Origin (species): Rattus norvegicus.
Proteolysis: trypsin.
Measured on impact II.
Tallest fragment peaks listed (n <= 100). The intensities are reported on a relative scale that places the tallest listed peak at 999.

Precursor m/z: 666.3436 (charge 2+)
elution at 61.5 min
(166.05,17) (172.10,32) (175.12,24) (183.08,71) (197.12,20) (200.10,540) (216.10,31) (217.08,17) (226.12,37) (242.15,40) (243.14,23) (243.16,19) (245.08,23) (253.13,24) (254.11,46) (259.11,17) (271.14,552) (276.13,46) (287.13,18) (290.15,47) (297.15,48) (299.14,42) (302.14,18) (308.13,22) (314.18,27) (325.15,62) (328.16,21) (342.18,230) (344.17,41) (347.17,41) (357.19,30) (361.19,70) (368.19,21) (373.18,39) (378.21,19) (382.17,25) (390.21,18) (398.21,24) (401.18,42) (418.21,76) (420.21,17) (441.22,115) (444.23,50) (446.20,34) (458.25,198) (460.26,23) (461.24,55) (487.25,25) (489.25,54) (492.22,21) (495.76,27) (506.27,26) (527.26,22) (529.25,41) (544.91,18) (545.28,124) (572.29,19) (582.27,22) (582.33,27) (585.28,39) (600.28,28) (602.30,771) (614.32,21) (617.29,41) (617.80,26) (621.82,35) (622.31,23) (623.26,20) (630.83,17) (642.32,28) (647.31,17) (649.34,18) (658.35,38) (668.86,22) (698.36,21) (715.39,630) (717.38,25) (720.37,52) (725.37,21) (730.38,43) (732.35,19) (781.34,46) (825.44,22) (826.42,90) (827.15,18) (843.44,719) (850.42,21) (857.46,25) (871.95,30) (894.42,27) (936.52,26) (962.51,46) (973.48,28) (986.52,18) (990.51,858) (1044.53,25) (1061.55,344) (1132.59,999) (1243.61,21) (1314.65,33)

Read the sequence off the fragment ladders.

The 2+ precursor at m/z 666.3436 corresponds to a neutral mass of 1330.673 Da.

y ladder from the C-terminus, baseline water + proton = 19.018:
y1 175.12: +156.10 = R
y3 458.25: +283.13 = a mass that would fit P + W
y4 545.28: +87.03 = S
y5 602.30: +57.02 = G
y6 715.39: +113.09 = L/I
y7 843.44: +128.05 = Q
y8 990.51: +147.07 = F
y9 1061.55: +71.04 = A
y10 1132.59: +71.04 = A
Taking the last y ion from MH+ leaves 199.09 = a mass that would fit A + Q

From a start of one proton (1.007), the b ions read from the N-terminal end:
b2 200.10: +199.09 = a mass that would fit A + Q
b3 271.14: +71.04 = A
b4 342.18: +71.04 = A
b5 489.25: +147.07 = F
b7 730.38: +241.13 = a mass that would fit L/I + Q

Together the steps give [gap 199.09]AAFQLGS[gap 283.13]R, with each open stretch written as its mass. L is written for L/I.

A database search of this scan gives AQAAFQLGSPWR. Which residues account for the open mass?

- AQ: calculated 199.096, observed 199.09
- PW: calculated 283.132, observed 283.13
The peptide's calculated mass is 1330.678 Da.

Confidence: 0.99
Peak identities: 175.12 is y1, 458.25 is y3, 545.28 is y4, 602.30 is y5, 715.39 is y6, 843.44 is y7, 990.51 is y8, 495.76 is y8^2+, 1061.55 is y9, 1132.59 is y10, 200.10 is b2, 271.14 is b3, 342.18 is b4, 489.25 is b5, 730.38 is b7, 344.17 is y2-17, 441.22 is y3-17, 585.28 is y5-17, 698.36 is y6-17, 825.44 is y7-18, 826.42 is y7-17, 973.48 is y8-17, 487.25 is y8-17^2+, 1044.53 is y9-17, 1243.61 is y11-17, 621.82 is y11-18^2+, 622.31 is y11-17^2+, 183.08 is b2-17, 253.13 is b3-18, 254.11 is b3-17, 325.15 is b4-17, 600.28 is b6-17, 243.14 is a3, 314.18 is a4, 242.15 is int(QL), 276.13 is int(FQ), 290.15 is int(AAF), 347.17 is int(AFQ), 418.21 is int(QAAF)